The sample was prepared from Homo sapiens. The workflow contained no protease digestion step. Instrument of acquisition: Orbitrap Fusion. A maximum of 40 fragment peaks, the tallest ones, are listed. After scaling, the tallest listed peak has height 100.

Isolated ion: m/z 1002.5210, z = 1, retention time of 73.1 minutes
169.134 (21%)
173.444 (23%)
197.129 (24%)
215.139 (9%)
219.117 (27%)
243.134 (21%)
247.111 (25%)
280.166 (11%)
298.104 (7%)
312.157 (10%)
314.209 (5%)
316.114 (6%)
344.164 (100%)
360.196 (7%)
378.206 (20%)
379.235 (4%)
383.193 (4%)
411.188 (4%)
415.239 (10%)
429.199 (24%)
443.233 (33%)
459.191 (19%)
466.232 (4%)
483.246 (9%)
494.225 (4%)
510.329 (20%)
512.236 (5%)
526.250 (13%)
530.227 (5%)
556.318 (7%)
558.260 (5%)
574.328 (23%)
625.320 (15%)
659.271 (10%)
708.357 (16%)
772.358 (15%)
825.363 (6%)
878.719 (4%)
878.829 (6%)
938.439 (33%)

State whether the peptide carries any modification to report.
Yes, the following: oxidation on M7.

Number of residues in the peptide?
9 residues long.

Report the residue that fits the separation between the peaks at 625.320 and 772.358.
It works out to 147.038, which fits methionine (M) with oxidation (residue mass 147.035).

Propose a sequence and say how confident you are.
* IEADPVM[Oxidation]VL - 0.99

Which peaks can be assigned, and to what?
378.206 → y3 +M[Oxidation]VL
574.328 → y5 +PV
243.134 → b2 +IE
429.199 → b4 +AD
526.250 → b5 +P
625.320 → b6 +V
772.358 → b7 +M[Oxidation]
314.209 → y3-CH4SO
360.196 → y3-H2O
510.329 → y5-CH4SO
411.188 → b4-H2O
708.357 → b7-CH4SO
215.139 → a2
298.104 → EAD-H2O internal
312.157 → DPV internal
316.114 → EAD internal
344.164 → PVM[Oxidation] internal
383.193 → ADPV internal
443.233 → PVM[Oxidation]V internal
459.191 → DPVM[Oxidation] internal